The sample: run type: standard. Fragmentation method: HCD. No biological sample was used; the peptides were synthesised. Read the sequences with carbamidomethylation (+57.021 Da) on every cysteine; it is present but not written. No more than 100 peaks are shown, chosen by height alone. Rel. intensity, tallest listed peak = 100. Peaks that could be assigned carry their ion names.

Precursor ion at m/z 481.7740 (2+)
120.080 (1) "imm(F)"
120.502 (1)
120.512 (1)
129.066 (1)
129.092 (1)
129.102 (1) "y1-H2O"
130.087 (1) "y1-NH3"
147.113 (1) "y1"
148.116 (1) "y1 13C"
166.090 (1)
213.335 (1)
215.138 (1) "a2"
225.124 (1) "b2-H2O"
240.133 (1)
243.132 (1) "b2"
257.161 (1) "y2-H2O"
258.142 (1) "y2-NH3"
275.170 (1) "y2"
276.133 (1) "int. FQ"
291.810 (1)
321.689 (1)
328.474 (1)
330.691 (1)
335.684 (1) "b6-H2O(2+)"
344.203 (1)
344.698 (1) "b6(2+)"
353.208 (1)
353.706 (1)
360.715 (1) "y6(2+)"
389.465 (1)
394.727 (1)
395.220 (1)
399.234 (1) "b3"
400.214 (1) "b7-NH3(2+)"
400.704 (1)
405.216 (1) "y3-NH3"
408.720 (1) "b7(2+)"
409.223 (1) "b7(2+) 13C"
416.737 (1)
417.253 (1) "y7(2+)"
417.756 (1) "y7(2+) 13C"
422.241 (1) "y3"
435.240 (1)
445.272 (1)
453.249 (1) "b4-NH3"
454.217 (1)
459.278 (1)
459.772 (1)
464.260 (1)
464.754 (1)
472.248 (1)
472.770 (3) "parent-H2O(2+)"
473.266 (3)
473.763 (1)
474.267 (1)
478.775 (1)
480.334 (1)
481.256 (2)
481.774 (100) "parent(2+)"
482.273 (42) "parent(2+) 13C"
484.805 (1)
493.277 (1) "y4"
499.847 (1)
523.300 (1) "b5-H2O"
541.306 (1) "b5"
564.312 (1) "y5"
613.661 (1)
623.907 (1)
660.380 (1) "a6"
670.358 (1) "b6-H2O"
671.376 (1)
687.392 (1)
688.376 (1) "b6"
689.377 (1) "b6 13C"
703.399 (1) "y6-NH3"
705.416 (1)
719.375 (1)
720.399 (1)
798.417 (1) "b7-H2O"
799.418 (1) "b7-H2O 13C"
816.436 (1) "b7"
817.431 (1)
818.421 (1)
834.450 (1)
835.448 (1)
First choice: ELRAAFQK 0.99
PTMs: none; Formula: C43H71N13O12; Theoretical neutral mass: 961.5345 Da; Backbone bonds with an ion: 7 of 7; Observed mass: 961.533 Da; Stretches of unproven order: none